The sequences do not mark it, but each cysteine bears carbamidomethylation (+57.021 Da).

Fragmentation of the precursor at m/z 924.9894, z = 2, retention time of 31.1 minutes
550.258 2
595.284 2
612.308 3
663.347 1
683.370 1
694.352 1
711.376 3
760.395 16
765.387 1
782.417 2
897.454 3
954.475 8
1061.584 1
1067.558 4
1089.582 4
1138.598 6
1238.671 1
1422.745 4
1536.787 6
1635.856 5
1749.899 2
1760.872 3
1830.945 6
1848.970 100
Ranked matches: {"VNVNGGAVALGHPLGSSGSR": 0.99}
PTMs: none | Precursor mass error: +2.2 ppm | Matched intensity: 94% | Bonds covered: 13 of 19 | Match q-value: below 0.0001 | Observed mass: 1847.964 Da
Fragment annotation: y6 at 550.258 | y7 at 663.347 | y8 at 760.395 | y9 at 897.454 | y10 at 954.475 | y11 at 1067.558 | y12 at 1138.598 | y15++ at 683.370 | y16 at 1422.745 | y17 at 1536.787 | y18 at 1635.856 | y19 at 1749.899 | b7 at 612.308 | b8 at 711.376 | b9 at 782.417 | b12 at 1089.582 | b7-NH3 at 595.284 | b8-NH3 at 694.352 | b9-NH3 at 765.387 | a12 at 1061.584 | p at 1848.970

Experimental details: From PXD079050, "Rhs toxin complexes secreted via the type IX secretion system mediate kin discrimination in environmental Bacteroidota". The sample derives from Chryseobacterium nematophagum. Experimental condition: material: culture supernatant (secreted proteins); time: overnight culture; extract: TCA precipitation. Enzyme: trypsin. The measurements were made on timsTOF HT.